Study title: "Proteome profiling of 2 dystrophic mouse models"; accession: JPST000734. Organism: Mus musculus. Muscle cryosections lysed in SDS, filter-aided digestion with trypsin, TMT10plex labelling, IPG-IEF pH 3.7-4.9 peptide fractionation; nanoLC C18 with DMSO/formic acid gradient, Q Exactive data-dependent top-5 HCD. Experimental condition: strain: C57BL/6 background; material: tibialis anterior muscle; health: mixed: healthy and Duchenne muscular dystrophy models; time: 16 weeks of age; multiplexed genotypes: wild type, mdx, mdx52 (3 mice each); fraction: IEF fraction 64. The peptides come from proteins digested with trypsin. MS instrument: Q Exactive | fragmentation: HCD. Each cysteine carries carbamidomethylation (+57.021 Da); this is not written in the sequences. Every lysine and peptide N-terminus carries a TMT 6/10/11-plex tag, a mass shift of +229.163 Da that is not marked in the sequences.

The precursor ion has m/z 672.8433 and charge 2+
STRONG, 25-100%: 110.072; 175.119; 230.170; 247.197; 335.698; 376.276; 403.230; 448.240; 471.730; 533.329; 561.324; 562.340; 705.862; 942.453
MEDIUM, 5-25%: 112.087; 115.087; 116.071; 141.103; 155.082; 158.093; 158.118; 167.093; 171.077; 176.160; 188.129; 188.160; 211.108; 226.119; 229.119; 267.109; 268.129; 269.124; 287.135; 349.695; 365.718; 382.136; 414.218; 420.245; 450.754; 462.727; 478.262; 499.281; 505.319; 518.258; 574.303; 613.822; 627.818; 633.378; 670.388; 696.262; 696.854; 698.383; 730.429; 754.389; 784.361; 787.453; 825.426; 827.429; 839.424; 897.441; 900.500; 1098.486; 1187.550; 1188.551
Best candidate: W[Dioxidation]IHEDVER (highly likely, 90%)
Modifications: dioxidation on W1
Monoisotopic mass: 1343.6673 Da
Explained intensity: 55%
Cleavages seen: 6 of 7
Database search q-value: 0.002
Source protein: Calumenin (Calu, O35887)
Residues: 104-111
Organism: Mus musculus
Order taken from the database: V6-E7
Marked peaks: {"175.119": "y1", "403.230": "y3", "518.258": "y4", "784.361": "y6", "897.441": "y7", "448.240": "b1", "561.324": "b2", "698.383": "b3", "827.429": "b4", "414.218": "b4++", "942.453": "b5", "471.730": "b5++", "158.093": "y1-NH3", "287.135": "y2-NH3", "462.727": "b5-H2O++", "420.245": "a1", "533.329": "a2", "670.388": "a3", "211.108": "internal VE-H2O", "229.119": "internal VE", "267.109": "internal HE", "382.136": "internal HED", "110.072": "immonium H", "112.087": "immonium R-NH3", "230.170": "tag ion"}